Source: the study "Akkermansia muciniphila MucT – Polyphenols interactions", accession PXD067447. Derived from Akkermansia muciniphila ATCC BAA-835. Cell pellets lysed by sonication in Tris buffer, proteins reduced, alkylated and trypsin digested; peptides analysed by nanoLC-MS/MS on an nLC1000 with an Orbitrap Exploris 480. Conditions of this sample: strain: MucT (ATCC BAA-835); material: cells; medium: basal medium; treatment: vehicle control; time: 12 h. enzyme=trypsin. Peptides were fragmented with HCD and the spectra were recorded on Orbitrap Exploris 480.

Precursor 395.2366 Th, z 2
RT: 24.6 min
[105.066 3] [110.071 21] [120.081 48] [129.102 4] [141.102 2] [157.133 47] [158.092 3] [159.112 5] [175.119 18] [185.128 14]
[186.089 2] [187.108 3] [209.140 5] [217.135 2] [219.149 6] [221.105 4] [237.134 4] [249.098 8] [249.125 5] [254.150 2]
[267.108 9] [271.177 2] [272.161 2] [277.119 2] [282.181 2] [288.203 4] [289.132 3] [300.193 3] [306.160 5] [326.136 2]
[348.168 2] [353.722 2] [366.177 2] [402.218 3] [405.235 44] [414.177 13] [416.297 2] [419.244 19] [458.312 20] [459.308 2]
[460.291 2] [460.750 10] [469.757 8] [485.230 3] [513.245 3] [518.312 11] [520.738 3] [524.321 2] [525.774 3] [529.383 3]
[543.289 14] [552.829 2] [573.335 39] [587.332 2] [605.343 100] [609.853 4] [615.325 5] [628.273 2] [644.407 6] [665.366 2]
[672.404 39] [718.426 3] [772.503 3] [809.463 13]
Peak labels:
157.13,a2
158.09,y1-NH3
175.12,y1
185.13,b2
254.15,b3-H2O
272.16,b3
282.18,LSV-H2O internal
289.13,y2-NH3
300.19,LSV internal
306.16,y2
402.22,y3-NH3
419.24,y3
518.31,y4
587.33,y5-H2O
605.34,y5
718.43,y6
Candidates:
1. ALSVLMR	firm, 99%
Mods: none; Elemental formula: C34H64N10O9S; Explained intensity: 38%; Bonds covered: 6 of 6; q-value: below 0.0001; Protein match: DUF1009 domain-containing protein (Amuc_0884, B2UQI2); Observed mass: 788.459 Da; Order not fixed by the main ion series: none
Likely co-fragmented peptide: VFEHVDGILR [z=3] - y2 288.20, b4 513.25, y5 573.34, y6 672.40, y7 809.46